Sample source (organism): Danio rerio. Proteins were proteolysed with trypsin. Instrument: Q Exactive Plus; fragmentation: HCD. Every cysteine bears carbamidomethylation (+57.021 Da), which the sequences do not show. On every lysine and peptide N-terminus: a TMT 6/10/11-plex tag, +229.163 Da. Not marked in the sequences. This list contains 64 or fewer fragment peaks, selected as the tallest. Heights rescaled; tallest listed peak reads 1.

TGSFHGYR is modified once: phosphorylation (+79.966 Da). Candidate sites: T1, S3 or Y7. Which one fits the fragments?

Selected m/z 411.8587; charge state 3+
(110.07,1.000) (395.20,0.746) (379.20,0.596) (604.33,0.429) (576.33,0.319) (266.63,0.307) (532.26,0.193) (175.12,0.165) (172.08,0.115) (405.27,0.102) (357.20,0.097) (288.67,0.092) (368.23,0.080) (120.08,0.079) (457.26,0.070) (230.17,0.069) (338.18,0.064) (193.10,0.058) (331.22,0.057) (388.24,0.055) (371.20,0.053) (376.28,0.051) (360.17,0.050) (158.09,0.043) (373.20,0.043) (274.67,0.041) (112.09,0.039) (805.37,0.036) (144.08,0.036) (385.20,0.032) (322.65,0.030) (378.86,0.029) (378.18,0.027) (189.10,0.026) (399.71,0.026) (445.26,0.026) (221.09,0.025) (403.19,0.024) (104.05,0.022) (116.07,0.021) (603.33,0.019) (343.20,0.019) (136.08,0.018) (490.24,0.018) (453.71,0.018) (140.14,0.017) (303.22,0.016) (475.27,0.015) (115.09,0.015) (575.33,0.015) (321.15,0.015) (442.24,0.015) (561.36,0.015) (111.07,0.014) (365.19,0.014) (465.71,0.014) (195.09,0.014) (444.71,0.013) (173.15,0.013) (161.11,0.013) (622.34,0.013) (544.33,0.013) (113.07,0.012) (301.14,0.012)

S3 is the site: TGS[+79.9663]FHGYR. The observation of b1 at 331.22 and b2 at 388.24 is consistent with S3 and inconsistent with T1. Putting the modification on S3 matches y4^2 at 266.63, y3 at 395.20 and y4 at 532.26; putting it on Y7 does not.

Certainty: 0.99
Labelled peaks: 110.07: imm(H), 112.09: imm(R-17), 120.08: imm(F), 136.08: imm(Y), 158.09: y1-17, 175.12: y1, 193.10: int. GY-28, 195.09: int. HG, 221.09: int. GY, 230.17: cleaved tag, 266.63: y4^2, 303.22: a1, 321.15: y2-17, 331.22: b1, 338.18: y2, 371.20: b5-98^2, 378.18: y3-17, 379.20: precursor-98^3, 388.24: b2, 395.20: y3, 399.71: b6-98^2, 403.19: y7-98^2, 457.26: b3-98, 532.26: y4, 604.33: b4-98, 805.37: y7-98